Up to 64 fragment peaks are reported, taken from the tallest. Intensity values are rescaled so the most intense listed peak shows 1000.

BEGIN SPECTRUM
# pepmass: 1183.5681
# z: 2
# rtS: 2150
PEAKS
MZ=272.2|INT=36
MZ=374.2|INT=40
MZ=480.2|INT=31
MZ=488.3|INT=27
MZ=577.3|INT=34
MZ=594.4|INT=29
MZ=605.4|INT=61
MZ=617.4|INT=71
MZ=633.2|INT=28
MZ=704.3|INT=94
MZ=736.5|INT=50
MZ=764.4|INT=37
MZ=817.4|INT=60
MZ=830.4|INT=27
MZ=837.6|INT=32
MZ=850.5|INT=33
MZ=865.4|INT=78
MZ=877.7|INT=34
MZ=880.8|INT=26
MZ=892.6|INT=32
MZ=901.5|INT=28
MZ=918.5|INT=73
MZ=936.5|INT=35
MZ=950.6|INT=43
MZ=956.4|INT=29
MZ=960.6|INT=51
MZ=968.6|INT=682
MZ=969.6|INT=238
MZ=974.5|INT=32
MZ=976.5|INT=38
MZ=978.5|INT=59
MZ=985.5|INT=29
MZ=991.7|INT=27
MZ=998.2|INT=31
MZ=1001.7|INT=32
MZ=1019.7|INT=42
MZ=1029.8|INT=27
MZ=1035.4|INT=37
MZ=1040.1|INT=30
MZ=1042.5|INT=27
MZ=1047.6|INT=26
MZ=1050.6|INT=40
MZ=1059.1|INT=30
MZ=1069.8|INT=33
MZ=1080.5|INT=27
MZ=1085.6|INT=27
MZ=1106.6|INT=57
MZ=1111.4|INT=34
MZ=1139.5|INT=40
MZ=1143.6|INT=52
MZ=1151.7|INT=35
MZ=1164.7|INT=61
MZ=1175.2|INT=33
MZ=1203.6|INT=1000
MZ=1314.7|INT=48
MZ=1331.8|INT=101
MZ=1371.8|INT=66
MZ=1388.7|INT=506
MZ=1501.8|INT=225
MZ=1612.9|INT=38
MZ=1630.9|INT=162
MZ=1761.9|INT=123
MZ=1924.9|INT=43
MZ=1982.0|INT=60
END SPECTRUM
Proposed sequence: DVGLGYMELGQPSTTLSGGEAQR (almost certain, 99%)
PTMs: none | Elemental formula: C99H160N28O37S | Theoretical neutral mass: 2365.1220 Da | Intensity explained: 62% | Bond coverage: 16 of 22 | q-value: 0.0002 | Stretches of unproven order: D1-G3, G18-E20, A21-R23
Explained peaks: 272.2 (b3), 374.2 (y3), 577.3 (a6), 605.4 (b6), 617.4 (y6), 704.3 (y7), 736.5 (b7), 817.4 (y8), 865.4 (b8), 901.5 (y9-NH3), 918.5 (y9), 950.6 (a9), 960.6 (b9-H2O), 978.5 (b9), 991.7 (y19++), 1019.7 (y10), 1035.4 (b10), 1106.6 (y11), 1203.6 (y12), 1314.7 (y13-NH3), 1331.8 (y13), 1371.8 (y14-NH3), 1388.7 (y14), 1501.8 (y15), 1612.9 (y16-H2O), 1630.9 (y16), 1761.9 (y17), 1924.9 (y18), 1982.0 (y19)

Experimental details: Recorded for this sample: run type: fraction series; organism: Candidatus Nanohaloarchaeum antarcticus with Halorubrum lacusprofundi (enrichment co-culture); material: cells (whole cell protein extract); extract: SDS-PAGE gel slice, in-gel trypsin digest; fraction: gel slice 95-175 kDa. Protease: trypsin. Instrument | Orbitrap Fusion Lumos. MS2 resolution: low (0.5 m/z tolerance).